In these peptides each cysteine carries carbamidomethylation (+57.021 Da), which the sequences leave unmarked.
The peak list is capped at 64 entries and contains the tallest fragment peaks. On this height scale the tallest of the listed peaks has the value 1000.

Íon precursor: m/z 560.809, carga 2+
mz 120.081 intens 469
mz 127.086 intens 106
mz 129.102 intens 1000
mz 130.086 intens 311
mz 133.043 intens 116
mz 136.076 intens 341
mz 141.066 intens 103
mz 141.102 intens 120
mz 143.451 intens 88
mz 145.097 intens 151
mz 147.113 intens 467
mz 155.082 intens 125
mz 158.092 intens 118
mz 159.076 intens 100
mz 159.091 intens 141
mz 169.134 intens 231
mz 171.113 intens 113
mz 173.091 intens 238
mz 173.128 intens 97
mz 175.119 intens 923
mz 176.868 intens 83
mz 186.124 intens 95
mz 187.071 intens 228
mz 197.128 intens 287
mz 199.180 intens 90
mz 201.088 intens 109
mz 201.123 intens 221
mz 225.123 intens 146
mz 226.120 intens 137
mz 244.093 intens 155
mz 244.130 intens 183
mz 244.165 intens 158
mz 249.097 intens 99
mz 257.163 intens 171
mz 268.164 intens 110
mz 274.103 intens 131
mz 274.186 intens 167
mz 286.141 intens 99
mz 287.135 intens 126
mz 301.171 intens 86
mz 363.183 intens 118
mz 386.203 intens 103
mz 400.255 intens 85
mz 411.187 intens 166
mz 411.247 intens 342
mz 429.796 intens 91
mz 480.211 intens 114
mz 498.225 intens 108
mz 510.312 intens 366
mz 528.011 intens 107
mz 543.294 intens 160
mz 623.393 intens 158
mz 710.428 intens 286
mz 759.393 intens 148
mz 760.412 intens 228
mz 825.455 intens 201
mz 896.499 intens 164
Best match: [Glu->pyro-Glu]-EIADSLVHVR 0.75
Fragment annotation:
y1: 175.12
y2: 274.19
y3: 411.25
y4: 510.31
y5: 623.39
y6: 710.43
y7: 825.46
y8: 896.50
b2: 225.12
b4: 411.19
b5: 498.23
y1-17: 158.09
y2-17: 257.16
b5-18: 480.21
a2: 197.13
a3: 268.16
int. ADS: 274.10

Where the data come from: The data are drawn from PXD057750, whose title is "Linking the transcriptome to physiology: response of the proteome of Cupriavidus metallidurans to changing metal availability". Origin (species): Cupriavidus metallidurans CH34. Experimental condition: medium: Tris-buffered mineral salt medium with sodium gluconate. Digestion: trypsin. MS instrument: Orbitrap Exploris 480 | fragmentation: HCD.